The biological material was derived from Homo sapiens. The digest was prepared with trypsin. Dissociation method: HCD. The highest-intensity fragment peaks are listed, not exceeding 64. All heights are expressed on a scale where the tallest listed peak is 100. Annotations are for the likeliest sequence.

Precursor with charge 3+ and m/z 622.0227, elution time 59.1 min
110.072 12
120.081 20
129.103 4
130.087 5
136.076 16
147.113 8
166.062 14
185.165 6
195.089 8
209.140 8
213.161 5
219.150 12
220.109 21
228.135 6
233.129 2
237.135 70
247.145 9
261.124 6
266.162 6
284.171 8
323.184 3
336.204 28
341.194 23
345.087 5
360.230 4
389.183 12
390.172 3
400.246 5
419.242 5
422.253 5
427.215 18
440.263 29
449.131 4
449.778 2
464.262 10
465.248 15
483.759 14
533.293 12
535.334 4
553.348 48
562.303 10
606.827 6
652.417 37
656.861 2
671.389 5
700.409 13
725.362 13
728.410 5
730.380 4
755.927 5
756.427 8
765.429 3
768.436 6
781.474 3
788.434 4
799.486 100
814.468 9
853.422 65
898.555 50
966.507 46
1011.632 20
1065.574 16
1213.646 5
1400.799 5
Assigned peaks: 147.113 y1 +K | 284.171 y2 +H | 341.194 y3 +G | 440.263 y4 +V | 553.348 y5 +L | 652.417 y6 +V | 799.486 y7 +F | 400.246 y7²⁺ | 898.555 y8 +V | 449.778 y8²⁺ | 1011.632 y9 +I | 700.409 y12²⁺ +PYQ | 814.468 y14²⁺ +VQ[Deamidated] | 237.135 b2 +VH | 336.204 b3 +V | 465.248 b4 +Q[Deamidated] | 233.129 b4²⁺ | 562.303 b5 +P | 725.362 b6 +Y | 853.422 b7 +Q | 427.215 b7²⁺ | 966.507 b8 +I | 483.759 b8²⁺ | 1065.574 b9 +V | 533.293 b9²⁺ | 606.827 b10²⁺ +F | 129.103 y1-H2O | 130.087 y1-NH3 | 266.162 y2-H2O | 323.184 y3-H2O | 422.253 y4-H2O | 756.427 y13-NH3²⁺ | 209.140 a2 | 185.165 IV-CO internal | 195.089 GH internal | 213.161 IV internal | 219.150 VF-CO internal | 247.145 VF internal | 261.124 PY internal | 360.230 IVF internal | 389.183 PYQ internal | 110.072 imm(H) | 120.081 imm(F) | 136.076 imm(Y)
Candidate sequences:
  VHVQ[Deamidated]PYQIVFVLVGHK, probability 99%
Elemental formula: C90H138N22O21; Calculated monoisotopic mass: 1863.0407 Da; Mass error: +3.0 ppm; Matched intensity: 87%; Bonds covered: 14 of 15; Protein match: Ras-related protein Rab-39B (RAB39B, Q96DA2); Location: 109-124; Protein's organism: Homo sapiens; Precursor neutral mass: 1863.046 Da